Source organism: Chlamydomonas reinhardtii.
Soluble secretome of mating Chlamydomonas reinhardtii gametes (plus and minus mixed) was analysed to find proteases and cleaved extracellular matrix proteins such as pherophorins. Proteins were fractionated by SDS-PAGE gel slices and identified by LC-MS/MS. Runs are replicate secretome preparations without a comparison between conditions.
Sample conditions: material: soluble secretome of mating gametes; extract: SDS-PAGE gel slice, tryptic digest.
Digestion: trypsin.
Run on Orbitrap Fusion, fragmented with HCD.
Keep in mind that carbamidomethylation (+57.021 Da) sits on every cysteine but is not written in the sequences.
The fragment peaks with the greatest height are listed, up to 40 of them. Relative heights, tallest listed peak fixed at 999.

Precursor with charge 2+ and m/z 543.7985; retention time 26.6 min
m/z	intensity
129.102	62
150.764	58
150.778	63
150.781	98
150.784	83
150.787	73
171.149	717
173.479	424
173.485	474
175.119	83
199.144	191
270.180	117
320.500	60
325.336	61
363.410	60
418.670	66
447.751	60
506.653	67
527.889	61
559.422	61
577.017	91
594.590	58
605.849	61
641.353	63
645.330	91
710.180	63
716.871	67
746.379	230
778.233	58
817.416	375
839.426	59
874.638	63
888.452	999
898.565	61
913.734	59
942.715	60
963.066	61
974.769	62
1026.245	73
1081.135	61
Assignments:
171.149 a2
175.119 y1
199.144 b2
270.180 b3
645.330 y5
746.379 y6
817.416 y7
888.452 y8
Leading candidate: VVAATNQVER
Probability correct: 99%
Elemental formula: C45H79N15O16
Monoisotopic mass: 1085.5829 Da
Mass error: -0.4 ppm
Matched intensity: 50%
Protein match: Actin-related protein (CHLRE_06g249300v5, A0A2K3DLW2)
Position in protein: 207-216